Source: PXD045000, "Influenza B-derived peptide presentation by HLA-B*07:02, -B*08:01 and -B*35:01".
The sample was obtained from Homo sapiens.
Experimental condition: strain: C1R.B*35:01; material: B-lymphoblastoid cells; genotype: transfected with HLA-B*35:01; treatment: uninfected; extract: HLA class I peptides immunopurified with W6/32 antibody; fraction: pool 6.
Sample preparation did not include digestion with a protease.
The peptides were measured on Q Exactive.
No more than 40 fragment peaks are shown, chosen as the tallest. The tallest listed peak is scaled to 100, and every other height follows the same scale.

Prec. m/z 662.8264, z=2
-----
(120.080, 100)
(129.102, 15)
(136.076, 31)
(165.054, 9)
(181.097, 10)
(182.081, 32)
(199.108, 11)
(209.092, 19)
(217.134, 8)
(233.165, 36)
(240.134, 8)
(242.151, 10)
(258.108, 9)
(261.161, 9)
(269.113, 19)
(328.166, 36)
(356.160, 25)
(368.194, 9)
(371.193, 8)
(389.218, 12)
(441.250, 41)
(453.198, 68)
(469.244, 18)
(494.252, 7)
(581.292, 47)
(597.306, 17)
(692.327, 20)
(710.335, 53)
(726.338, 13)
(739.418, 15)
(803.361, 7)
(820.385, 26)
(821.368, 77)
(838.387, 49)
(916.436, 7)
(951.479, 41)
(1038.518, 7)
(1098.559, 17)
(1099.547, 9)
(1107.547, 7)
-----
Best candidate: EPFLQEKPSSY
Confidence: 0.99
Modifications: none; Elemental formula: C61H89N13O20; Precursor mass error: +2.7 ppm; Share of listed intensity explained: 77%; Bonds covered: 7 of 10; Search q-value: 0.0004; Neutral mass: 1323.638 Da; Stretches of unproven order: E1-F3, P8-S9
Assigned peaks:
120.080,imm F
136.076,imm Y
182.081,y1
199.108,a2
209.092,b2-H2O
233.165,internal FL-CO
242.151,internal LQ
258.108,internal QE
261.161,internal FL
269.113,y2
356.160,b3-H2O
371.193,internal LQE
389.218,internal FLQ
453.198,y4
469.244,b4-H2O
581.292,y5
597.306,b5-H2O
692.327,y6-H2O
710.335,y6
820.385,y7-H2O
821.368,y7-NH3
838.387,y7
951.479,y8
1038.518,b9-H2O